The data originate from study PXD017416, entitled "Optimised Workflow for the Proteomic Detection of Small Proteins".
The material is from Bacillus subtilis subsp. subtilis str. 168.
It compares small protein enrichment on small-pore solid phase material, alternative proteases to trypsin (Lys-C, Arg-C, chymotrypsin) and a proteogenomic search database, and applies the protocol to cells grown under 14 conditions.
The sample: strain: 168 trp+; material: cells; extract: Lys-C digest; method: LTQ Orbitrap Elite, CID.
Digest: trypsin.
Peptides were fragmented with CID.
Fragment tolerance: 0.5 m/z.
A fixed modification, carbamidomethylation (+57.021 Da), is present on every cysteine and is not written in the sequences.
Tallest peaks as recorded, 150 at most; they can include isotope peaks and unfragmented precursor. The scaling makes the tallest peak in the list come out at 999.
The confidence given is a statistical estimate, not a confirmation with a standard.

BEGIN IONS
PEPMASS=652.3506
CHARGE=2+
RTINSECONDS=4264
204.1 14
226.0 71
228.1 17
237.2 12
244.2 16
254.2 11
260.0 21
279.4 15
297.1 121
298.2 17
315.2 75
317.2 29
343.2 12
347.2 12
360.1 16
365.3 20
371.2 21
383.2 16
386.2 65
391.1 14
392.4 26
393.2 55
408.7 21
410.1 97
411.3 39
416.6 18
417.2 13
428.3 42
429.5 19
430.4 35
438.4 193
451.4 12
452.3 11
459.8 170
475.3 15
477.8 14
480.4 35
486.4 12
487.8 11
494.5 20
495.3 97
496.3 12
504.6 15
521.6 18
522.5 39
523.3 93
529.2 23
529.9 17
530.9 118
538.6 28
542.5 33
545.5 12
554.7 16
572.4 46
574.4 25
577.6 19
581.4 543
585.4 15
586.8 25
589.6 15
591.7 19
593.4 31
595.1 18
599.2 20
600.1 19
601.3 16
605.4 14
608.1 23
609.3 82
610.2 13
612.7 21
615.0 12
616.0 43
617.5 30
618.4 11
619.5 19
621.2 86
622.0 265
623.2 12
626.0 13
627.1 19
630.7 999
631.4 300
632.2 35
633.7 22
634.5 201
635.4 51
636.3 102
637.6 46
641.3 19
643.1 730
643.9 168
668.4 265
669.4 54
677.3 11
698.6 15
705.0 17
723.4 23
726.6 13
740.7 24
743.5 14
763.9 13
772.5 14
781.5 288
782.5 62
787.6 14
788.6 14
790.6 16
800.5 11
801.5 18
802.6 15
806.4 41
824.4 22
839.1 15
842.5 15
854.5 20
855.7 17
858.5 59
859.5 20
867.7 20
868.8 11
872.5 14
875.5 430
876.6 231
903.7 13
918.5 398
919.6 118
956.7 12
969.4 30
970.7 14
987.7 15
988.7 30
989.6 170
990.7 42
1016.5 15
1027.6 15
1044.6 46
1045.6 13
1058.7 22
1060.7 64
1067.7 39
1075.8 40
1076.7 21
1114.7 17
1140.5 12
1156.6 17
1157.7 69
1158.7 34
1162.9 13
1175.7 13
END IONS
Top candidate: [+43.0058]-VTAAHISTYGIK
P(correct): 70%
Marked peaks: 643.1 (parent-H2O^2) | 581.4 (y5 or y11^2) | 918.5 (y8) | 781.5 (y7) | 668.4 (y6) | 459.8 (y8^2) | 989.6 (y9) | 297.1 (b3-H2O) | 919.6 (y8 isotope) | 530.9 (y10^2) | 636.3 (b6) | 495.3 (a5 or y9^2) | 523.3 (b5) | 315.2 (b3) | 226.0 (b2-H2O) | 1157.7 (b11) | 386.2 (b4) | 1060.7 (y10) | 782.5 (y7 isotope) | 669.4 (y6 isotope) | 1044.6 (b10) | 990.7 (y9 isotope) | 806.4 (b8-H2O) | 480.4 (y4) | 1158.7 (b11 isotope) | 969.4 (b9-H2O) | 317.2 (y3) | 723.4 (b7) | 824.4 (b8) | 1045.6 (b10 isotope)